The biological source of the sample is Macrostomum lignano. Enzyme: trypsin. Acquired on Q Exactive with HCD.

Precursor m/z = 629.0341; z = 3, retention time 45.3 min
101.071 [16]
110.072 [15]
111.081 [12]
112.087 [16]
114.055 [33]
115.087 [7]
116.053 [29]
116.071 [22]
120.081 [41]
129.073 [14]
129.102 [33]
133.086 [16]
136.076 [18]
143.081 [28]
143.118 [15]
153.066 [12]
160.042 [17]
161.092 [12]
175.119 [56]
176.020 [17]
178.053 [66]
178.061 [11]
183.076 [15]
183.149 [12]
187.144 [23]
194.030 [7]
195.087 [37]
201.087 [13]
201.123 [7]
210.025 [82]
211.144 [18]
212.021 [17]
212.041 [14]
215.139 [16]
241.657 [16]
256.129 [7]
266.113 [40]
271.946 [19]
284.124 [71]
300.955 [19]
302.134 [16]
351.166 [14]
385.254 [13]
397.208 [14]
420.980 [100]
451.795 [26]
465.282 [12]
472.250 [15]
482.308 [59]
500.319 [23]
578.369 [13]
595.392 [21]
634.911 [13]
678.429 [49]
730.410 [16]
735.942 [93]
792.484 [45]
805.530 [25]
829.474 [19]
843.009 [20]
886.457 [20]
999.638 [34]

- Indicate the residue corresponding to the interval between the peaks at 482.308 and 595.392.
  Between the peaks lies a gap of 113.084, matching leucine or isoleucine (L/I), for which the residue mass is 113.084.

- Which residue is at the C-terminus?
  It is arginine (R).

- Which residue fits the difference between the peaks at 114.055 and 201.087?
  A residue mass of 87.032, that of serine (S), matches the observed gap of 87.032.

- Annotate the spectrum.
    112.087 imm. R-NH3
  114.055 b1
  175.119 y1
  183.076 b2-H2O
  183.149 internal-PI-CO
  187.144 internal-TL-CO
  201.087 b2
  201.123 internal-SI
  211.144 internal-PI
  215.139 internal-TL
  241.657 y4++
  284.124 b3-H2O
  302.134 b3
  385.254 y3
  397.208 b4-H2O
  451.795 y8++
  465.282 y4-NH3
  472.250 internal-DSIR
  482.308 y4
  500.319 y9++
  578.369 y10++
  595.392 y5
  634.911 y11++
  678.429 y12++
  735.942 y13++
  792.484 y14++
  805.530 y7
  843.009 y15++
  886.457 b8
  999.638 y9

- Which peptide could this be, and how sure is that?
  (+42.01)-ASTLDSIRPPPILPPLR
Estimated confidence: very high, 99%
Could also be: -

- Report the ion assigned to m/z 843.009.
  m/z 843.009 is y15++: the last 15 residues (TLDSIRPPPILPPLR), charge 2+.

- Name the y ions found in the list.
  y1, y3, y4, y5, y7, y8, y9, y10, y11, y12, y13, y14 and y15.

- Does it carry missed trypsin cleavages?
  No missed cleavages.